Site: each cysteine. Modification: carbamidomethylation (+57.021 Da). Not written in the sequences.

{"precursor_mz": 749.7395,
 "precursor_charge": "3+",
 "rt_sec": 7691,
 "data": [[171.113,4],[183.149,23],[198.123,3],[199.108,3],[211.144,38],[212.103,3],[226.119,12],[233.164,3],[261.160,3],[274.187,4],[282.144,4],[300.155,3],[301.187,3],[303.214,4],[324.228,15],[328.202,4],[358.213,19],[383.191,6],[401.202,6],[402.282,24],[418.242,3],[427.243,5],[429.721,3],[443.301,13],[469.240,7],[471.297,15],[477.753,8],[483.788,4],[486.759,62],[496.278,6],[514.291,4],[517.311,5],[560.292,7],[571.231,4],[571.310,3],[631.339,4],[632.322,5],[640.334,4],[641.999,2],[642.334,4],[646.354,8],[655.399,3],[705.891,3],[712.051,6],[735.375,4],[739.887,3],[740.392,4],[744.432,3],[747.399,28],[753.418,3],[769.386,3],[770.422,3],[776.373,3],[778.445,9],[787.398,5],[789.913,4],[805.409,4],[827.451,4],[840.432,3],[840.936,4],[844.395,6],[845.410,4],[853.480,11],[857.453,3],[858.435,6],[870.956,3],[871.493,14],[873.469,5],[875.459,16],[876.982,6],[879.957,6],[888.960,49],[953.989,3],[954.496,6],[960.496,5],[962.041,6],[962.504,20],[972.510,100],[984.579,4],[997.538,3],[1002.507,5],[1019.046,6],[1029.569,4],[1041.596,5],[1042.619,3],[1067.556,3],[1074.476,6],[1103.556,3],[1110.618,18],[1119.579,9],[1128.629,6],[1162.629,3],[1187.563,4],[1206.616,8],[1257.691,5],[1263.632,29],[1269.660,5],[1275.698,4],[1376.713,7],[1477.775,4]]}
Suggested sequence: LPLFPTTTIGSFPQTEDVRK (prob. 0.99)
Mods: none; Calculated monoisotopic mass: 2246.1947 Da; Mass error: +0.9 ppm; Backbone bonds with an ion: 18 of 19; Source protein: 5-methyltetrahydropteroyltriglutamate--homocysteine methyltransferase (metE, O67606); Organism: Aquifex aeolicus; Neutral mass: 2246.197 Da
Labelled peaks:
ion	m/z
IG internal	171.113
a2+	183.149
PQ-CO internal	198.123
PT internal	199.108
b2+	211.144
PQ internal	226.119
LF-CO internal	233.164
LF internal	261.160
PTT-H2O internal	282.144
PTT internal	300.155
y2+	303.214
b3+	324.228
PLF internal	358.213
PTTT internal	401.202
y3+	402.282
y7-NH3++	429.721
a4+	443.301
b4+	471.297
y8-H2O++	477.753
y8++	486.759
PTTTI internal	514.291
y4+	517.311
y9++	560.292
PQTED internal	571.231
PTTTIG internal	571.310
y11++	632.322
y17+++	641.999
y17+++ 13C	642.334
y5+	646.354
y6+	747.399
y14++	789.913
y15++	840.432
y15++ 13C	840.936
b8-H2O+	853.480
y7-H2O+	857.453
y7-NH3+	858.435
b8+	871.493
y7+	875.459
y16-H2O++	879.957
y16++	888.960
y17-NH3++	953.989
y8-H2O+	954.496
y8+	972.510
b9+	984.579
b10+	1041.596
y19++	1067.556
b11-H2O+	1110.618
y9+	1119.579
b11+	1128.629
y10+	1206.616
b12-H2O+	1257.691
y11+	1263.632
b12+	1275.698
y12+	1376.713
y13+	1477.775

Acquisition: Taxon: Aquifex aeolicus. Digestion was done with trypsin. Data were collected with HCD fragmentation on Q Exactive.